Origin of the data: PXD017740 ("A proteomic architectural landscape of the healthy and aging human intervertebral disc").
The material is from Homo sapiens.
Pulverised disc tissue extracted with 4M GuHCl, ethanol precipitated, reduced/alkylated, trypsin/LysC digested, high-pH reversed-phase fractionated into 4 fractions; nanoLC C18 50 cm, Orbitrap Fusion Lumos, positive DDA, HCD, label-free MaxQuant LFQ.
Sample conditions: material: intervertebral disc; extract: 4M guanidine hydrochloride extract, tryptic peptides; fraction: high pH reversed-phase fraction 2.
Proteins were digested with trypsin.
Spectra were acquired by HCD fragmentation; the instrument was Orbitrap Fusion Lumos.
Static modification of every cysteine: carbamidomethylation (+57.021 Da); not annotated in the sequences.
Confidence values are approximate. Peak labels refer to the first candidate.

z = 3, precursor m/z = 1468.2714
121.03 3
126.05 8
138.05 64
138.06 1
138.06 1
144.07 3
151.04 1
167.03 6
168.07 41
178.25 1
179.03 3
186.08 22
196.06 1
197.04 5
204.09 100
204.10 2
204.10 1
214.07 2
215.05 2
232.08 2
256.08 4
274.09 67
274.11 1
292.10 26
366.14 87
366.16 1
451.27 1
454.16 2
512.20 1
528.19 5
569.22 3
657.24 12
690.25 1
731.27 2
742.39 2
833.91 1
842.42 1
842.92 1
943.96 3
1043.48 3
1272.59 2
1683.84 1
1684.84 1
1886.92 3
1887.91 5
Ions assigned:
451.27,y3 +YLR
742.39,y5 +QY
1043.48,y8 +GED
1272.59,y10 +TQ
138.05,HexNAc fragment oxonium
144.07,HexNAc fragment oxonium
168.07,HexNAc-2H2O oxonium
186.08,HexNAc-H2O oxonium
204.09,HexNAc oxonium
366.14,HexHexNAc oxonium
528.19,Hex2HexNAc oxonium
842.42,Y0^2
943.96,Y1^2
1683.84,Y0
1886.92,Y1
842.92,Y0^2 13C
1684.84,Y0 13C
1887.91,Y1 13C
First choice: LANLTQGEDQYYLR plus an N-glycan near 2718 Da; its composition is open, taking the precursor as the M+1 isotope peak (prob. 90%)